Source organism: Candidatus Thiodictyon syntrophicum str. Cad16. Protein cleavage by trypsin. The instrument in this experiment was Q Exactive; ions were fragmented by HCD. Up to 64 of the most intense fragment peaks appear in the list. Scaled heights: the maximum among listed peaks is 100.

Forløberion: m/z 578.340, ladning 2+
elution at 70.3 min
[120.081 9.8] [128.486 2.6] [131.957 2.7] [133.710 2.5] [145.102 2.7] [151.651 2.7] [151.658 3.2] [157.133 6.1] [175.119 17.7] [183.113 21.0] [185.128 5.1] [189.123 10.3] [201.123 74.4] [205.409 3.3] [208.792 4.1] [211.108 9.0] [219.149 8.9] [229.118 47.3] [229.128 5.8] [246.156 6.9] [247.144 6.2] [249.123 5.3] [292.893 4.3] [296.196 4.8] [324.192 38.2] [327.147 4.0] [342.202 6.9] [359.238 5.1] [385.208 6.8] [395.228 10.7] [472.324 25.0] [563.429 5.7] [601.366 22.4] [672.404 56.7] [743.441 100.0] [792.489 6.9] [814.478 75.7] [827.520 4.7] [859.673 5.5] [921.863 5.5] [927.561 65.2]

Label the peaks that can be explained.
157.133 (internal LA-CO); 175.119 (y_1); 185.128 (internal LA); 201.123 (a_2); 211.108 (b_2-H2O); 229.118 (b_2); 229.128 (y_2-NH3); 246.156 (y_2); 324.192 (b_3-H2O); 342.202 (b_3); 359.238 (y_3); 385.208 (internal AAEL); 395.228 (b_4-H2O); 472.324 (y_4); 601.366 (y_5); 672.404 (y_6); 743.441 (y_7); 814.478 (y_8); 927.561 (y_9)

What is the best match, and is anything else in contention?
{"EVLAAAELLAR": "99%"}

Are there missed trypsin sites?
No, none.

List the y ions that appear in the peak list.
y1, y2, y3, y4, y5, y6, y7, y8 and y9.

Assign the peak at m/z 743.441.
Peak at m/z 743.441, assigned y_7: the last 7 residues (AAELLAR), charge 1+.